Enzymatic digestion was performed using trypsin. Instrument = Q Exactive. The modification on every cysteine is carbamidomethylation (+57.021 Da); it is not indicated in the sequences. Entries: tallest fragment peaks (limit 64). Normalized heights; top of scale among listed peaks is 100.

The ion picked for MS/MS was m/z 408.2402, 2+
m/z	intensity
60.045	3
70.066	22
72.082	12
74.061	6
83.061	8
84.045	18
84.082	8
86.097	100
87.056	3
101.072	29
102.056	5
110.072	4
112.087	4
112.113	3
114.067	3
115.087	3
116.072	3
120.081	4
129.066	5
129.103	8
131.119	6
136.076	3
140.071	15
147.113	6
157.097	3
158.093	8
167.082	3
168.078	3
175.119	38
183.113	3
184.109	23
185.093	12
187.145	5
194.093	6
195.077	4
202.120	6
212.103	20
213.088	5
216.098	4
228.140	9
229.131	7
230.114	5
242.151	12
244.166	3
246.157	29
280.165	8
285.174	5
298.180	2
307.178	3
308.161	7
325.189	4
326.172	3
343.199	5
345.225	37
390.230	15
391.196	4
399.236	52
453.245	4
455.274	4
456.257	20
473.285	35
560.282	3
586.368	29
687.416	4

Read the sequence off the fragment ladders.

Converting the precursor at m/z 408.2402 (2+) to neutral mass gives 814.466 Da.

y ladder, read from the C-terminal end, beginning with water plus a proton (19.018):
y1 175.119: +156.101 = R
y2 246.157: +71.038 = A
y3 345.225: +99.068 = V
y4 473.285: +128.060 = Q
y5 586.368: +113.083 = L/I
y6 687.416: +101.048 = T
Gap between the last y ion and the whole peptide (MH+): 128.06 = Q

b series | from N-terminus | start H+ (1.007):
b2 230.114: +229.107 = possibly Q + T (order not shown)
b3 343.199: +113.085 = L/I

Result: QTLQVAR, 814.466 Da (calculated). The ladders do not distinguish L from I.

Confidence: 99%
Fragment matches: [(175.119, "y1 +R"), (246.157, "y2 +A"), (345.225, "y3 +V"), (473.285, "y4 +Q"), (586.368, "y5 +L"), (687.416, "y6 +T"), (230.114, "b2 +QT"), (343.199, "b3 +L"), (158.093, "y1-NH3"), (229.131, "y2-NH3"), (455.274, "y4-H2O"), (456.257, "y4-NH3"), (285.174, "y5-NH3 2+"), (212.103, "b2-H2O"), (213.088, "b2-NH3"), (325.189, "b3-H2O"), (326.172, "b3-NH3"), (453.245, "b4-H2O"), (101.072, "a1"), (202.120, "a2"), (399.236, "precursor-H2O 2+"), (242.151, "int(LQ)"), (72.082, "Imm-V"), (74.061, "Imm-T"), (84.045, "Imm-Q-NH3"), (86.097, "Imm-L/I"), (112.087, "Imm-R-NH3")]